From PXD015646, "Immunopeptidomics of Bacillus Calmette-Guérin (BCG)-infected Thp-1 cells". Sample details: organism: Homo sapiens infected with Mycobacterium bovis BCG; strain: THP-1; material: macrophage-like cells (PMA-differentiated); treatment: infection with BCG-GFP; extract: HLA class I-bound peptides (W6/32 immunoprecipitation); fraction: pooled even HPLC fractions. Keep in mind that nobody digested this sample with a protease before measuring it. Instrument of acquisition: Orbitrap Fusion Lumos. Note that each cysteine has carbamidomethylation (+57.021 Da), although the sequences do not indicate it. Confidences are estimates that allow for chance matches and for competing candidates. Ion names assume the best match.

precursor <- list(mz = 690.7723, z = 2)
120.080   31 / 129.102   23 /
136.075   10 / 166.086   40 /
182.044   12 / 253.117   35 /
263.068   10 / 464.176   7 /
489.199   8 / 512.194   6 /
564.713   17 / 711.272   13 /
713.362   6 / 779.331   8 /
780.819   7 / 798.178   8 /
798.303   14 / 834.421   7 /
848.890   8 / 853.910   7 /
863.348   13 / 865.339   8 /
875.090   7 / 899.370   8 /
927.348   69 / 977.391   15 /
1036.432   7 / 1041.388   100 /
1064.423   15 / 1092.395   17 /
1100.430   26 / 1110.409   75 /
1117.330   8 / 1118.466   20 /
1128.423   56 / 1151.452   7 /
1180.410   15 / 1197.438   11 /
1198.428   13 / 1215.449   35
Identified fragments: 166.086 y1 | 253.117 y2 | 1118.466 y9 | 263.068 b2 | 711.272 b5 | 798.303 b6 | 927.348 b7 | 464.176 b7^2 | 1041.388 b8 | 1128.423 b9 | 564.713 b9^2 | 1215.449 b10 | 863.348 b7-CH4SO | 977.391 b8-CH4SO | 512.194 b8-H2O^2 | 1064.423 b9-CH4SO | 1110.409 b9-H2O | 1151.452 b10-CH4SO | 1197.438 b10-H2O | 1198.428 b10-NH3 | 1100.430 a9 | 120.080 imm. F | 136.075 imm. Y
ID: DM[Oxidation]YRESENSSF
Chance of being right: 0.99
Close rivals: -
PTMs: oxidation on M2 | Calculated monoisotopic mass: 1379.5300 Da | Backbone bonds with an ion: 7 of 10 | Residues whose order the peaks leave open: D1-M2, Y3-E5